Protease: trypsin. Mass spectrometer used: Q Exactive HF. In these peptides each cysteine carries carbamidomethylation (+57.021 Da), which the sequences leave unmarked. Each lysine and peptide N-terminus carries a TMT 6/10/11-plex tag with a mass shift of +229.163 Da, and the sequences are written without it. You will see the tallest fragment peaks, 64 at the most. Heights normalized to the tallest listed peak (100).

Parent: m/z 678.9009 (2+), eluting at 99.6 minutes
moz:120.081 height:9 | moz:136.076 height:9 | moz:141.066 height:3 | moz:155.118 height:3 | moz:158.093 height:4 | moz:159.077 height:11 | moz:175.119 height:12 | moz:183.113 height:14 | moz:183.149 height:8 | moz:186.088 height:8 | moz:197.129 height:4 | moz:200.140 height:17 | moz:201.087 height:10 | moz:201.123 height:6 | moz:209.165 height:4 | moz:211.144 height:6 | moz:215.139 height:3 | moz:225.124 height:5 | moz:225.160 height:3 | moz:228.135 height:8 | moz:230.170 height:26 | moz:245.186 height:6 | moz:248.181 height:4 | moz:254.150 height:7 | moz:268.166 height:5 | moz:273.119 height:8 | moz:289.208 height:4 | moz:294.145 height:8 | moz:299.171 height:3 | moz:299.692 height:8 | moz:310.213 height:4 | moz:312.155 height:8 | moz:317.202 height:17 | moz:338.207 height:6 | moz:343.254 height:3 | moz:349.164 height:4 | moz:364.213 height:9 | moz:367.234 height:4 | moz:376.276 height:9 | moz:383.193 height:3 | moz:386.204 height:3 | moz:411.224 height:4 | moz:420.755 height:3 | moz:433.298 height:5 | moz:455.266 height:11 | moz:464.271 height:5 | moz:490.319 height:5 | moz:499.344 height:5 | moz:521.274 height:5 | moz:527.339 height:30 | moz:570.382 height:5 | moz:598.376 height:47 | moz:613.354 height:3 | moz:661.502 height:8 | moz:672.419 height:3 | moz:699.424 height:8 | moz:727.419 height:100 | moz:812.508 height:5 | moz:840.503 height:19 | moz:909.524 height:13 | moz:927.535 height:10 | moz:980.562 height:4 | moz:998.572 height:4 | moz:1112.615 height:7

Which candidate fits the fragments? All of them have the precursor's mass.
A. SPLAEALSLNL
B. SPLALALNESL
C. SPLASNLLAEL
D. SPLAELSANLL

D: SPLAELSANLL. The counts of b and y ions that match are 5 for A, 3 for B, 3 for C and 9 for D.

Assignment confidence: 0.99
Identified fragments: 141.066 [SA-H2O internal]; 158.093 [AN-CO internal]; 159.077 [SA internal]; 183.113 [LS-H2O internal]; 183.149 [PL-CO internal]; 186.088 [AN internal]; 200.140 [NL-CO internal]; 201.087 [AE internal]; 201.123 [LS internal]; 211.144 [PL internal]; 228.135 [NL internal]; 230.170 [cleaved tag]; 245.186 [y2]; 273.119 [SAN internal]; 289.208 [a1]; 299.171 [ANL internal]; 317.202 [b1]; 386.204 [LSAN internal]; 411.224 [PLAE internal]; 499.344 [a3]; 527.339 [b3]; 570.382 [a4]; 598.376 [b4]; 613.354 [y6-NH3]; 699.424 [a5]; 727.419 [b5]; 812.508 [a6]; 840.503 [b6]; 909.524 [b7-H2O]; 927.535 [b7]; 980.562 [b8-H2O]; 998.572 [b8]; 1112.615 [b9]